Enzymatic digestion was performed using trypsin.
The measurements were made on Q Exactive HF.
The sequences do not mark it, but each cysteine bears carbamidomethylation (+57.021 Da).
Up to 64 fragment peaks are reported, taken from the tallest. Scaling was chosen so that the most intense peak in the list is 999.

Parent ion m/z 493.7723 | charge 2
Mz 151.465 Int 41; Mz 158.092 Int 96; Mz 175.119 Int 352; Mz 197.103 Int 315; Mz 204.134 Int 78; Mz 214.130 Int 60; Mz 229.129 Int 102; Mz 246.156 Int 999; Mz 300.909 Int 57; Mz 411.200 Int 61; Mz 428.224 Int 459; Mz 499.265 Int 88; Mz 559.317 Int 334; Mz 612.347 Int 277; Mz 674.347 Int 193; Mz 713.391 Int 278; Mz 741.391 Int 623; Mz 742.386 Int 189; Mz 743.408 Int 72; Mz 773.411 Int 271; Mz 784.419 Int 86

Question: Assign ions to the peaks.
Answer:
* 158.092 = y1-NH3+
* 175.119 = y1+
* 197.103 = b2-NH3+
* 214.130 = b2+
* 229.129 = y2-NH3+
* 246.156 = y2+
* 411.200 = b4-NH3+
* 428.224 = b4+
* 499.265 = b5+
* 559.317 = y5+
* 612.347 = b6+
* 674.347 = y6+
* 713.391 = a7+
* 741.391 = b7+
* 773.411 = y7+

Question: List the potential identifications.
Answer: GRVDALEAR
ID confidence: high, 99%